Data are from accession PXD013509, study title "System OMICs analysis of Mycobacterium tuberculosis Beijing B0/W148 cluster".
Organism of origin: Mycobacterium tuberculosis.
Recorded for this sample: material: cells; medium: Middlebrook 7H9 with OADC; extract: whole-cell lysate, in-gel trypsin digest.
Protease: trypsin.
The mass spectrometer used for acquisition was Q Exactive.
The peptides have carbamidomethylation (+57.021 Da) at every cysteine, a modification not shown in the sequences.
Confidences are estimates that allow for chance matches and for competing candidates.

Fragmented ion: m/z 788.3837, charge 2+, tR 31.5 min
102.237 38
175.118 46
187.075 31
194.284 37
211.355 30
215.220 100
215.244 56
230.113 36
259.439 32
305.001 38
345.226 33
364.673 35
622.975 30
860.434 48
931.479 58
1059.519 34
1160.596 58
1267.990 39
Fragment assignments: 1160.596: y11; 931.479: y9; 860.434: y8; 175.118: y1; 230.113: a3; 345.226: y3; 187.075: b2
Suggested sequence: GEAGTTQAAESLDAVR
Chance of being right: 90%
Chemical formula: C63H106N20O27
Precursor mass error: -0.5 ppm
Intensity explained: 40%
Bond coverage: 6 of 15
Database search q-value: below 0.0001
Organism: Mycobacterium tuberculosis
Neutral mass: 1574.753 Da
Residues the ladder does not order: G1-E2, A3-T5, T6-Q7, A9-D13, A14-V15